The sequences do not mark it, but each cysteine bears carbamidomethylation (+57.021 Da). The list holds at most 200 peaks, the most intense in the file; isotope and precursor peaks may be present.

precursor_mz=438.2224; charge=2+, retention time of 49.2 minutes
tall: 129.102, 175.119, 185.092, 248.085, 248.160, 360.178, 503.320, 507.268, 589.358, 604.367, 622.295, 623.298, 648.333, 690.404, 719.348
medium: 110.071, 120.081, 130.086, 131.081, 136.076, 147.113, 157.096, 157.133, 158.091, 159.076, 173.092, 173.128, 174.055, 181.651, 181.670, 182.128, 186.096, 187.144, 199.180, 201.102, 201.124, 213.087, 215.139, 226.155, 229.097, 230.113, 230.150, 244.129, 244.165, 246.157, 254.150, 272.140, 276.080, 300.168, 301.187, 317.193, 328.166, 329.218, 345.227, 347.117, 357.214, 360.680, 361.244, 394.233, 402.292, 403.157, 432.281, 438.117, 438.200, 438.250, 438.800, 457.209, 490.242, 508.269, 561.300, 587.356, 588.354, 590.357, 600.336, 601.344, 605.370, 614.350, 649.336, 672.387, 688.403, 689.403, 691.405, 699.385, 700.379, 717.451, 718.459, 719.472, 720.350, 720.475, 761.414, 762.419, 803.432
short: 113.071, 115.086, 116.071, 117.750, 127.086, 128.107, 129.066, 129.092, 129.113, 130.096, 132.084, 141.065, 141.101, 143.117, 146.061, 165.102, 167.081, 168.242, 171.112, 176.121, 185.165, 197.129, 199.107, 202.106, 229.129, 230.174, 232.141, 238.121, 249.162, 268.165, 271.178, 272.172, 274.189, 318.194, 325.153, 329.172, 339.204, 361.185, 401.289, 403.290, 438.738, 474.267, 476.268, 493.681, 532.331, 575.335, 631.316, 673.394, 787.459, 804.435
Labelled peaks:
129.10  a2
129.11  imm(R)
157.10  b2
158.09  y1-NH3
175.12  y1
176.12  y1 isotope
226.16  a3
229.13  y2-NH3
246.16  y2
254.15  b3
300.17  y3-NH3
317.19  y3
318.19  y3 isotope
360.18  y6++
360.68  y6++ isotope
361.19  y6++ 2nd isotope
490.24  y4-NH3
507.27  y4
508.27  y4 isotope
622.30  y5
623.30  y5 isotope
719.35  y6
720.35  y6 isotope
Ranking: {"GVPDW(kyn)AAR": 0.90}
PTMs: oxidation to kynurenine on W5 | Explained intensity: 34% | Cleavages seen: 6 of 7 | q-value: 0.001 | Protein: DNA-directed RNA polymerase subunit beta (rpoB, P9WGY9) | Position in protein: 951-958 | Protein's organism: Mycobacterium tuberculosis | Order not fixed by the main ion series: G1-V2

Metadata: The biological source of the sample is Mycobacterium tuberculosis H37Rv. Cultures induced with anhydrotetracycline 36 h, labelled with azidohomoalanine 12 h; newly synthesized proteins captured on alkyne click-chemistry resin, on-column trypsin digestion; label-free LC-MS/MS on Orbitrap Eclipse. Digestion: trypsin. What were the spectra measured on? Orbitrap Eclipse.